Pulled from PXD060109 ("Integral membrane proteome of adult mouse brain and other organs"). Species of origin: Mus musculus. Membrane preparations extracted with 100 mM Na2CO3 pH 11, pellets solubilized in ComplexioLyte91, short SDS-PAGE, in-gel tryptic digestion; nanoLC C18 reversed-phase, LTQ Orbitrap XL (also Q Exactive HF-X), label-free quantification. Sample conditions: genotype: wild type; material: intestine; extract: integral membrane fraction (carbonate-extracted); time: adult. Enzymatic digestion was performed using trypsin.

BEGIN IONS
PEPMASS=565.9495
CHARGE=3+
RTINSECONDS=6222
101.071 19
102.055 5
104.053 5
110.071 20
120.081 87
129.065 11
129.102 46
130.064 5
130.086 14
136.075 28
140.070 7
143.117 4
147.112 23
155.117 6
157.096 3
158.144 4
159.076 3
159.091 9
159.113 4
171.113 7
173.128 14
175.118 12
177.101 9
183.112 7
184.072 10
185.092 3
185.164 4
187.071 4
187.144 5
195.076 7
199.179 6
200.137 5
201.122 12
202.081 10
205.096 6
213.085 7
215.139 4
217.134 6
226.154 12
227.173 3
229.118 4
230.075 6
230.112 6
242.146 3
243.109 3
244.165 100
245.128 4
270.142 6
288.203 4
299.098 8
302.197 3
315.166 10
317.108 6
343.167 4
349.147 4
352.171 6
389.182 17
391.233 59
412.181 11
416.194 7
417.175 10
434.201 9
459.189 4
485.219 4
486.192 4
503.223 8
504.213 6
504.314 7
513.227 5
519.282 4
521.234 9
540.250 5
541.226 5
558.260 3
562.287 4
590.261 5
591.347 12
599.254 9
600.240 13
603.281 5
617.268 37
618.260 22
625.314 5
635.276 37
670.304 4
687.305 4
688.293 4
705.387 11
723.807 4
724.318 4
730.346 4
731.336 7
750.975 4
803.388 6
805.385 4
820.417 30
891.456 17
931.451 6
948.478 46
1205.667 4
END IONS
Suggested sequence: QTGFSNLGADNSIFPK, near certain
Modifications: none
Theoretical neutral mass: 1694.8264 Da
Precursor mass error: +0.2 ppm
Bond coverage: 13 of 15
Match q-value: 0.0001
Protein: Mucin-13 (Muc13, P19467)
Position in protein: 534-549
Organism: Mus musculus
Measured neutral mass: 1694.827 Da
Stretches of unproven order: Q1-T2, G3-F4
Ions assigned: {"y1+": 147.11, "y2+": 244.17, "y3+": 391.23, "y4+": 504.31, "y5+": 591.35, "y6+": 705.39, "y7+": 820.42, "y8+": 891.46, "y9+": 948.48, "b2+": 230.11, "b4+": 434.20, "b5+": 521.23, "b6+": 635.28, "b8+": 805.39, "y1-H2O+": 129.10, "y1-NH3+": 130.09, "y2-H2O+": 226.15, "y7-NH3+": 803.39, "y9-NH3+": 931.45, "b2-NH3+": 213.09, "b4-H2O+": 416.19, "b4-NH3+": 417.18, "b5-H2O+": 503.22, "b5-NH3+": 504.21, "b6-H2O+": 617.27, "b7-H2O+": 730.35, "b7-NH3+": 731.34, "a1+": 101.07, "int GA": 129.07, "int LG-CO": 143.12, "int TG": 159.08, "int LG": 171.11, "int SI-CO": 173.13, "int GF-CO": 177.10, "int SI-H2O": 183.11, "int SN-H2O": 184.07, "int AD": 187.07, "int SI": 201.12, "int SN": 202.08, "int GF": 205.10, "int FP-CO": 217.13, "int DN": 230.08, "int FP": 245.13, "int DNS-H2O": 299.10, "int SNL": 315.17, "int DNS": 317.11, "int FSN": 349.15, "imm(F)": 120.08}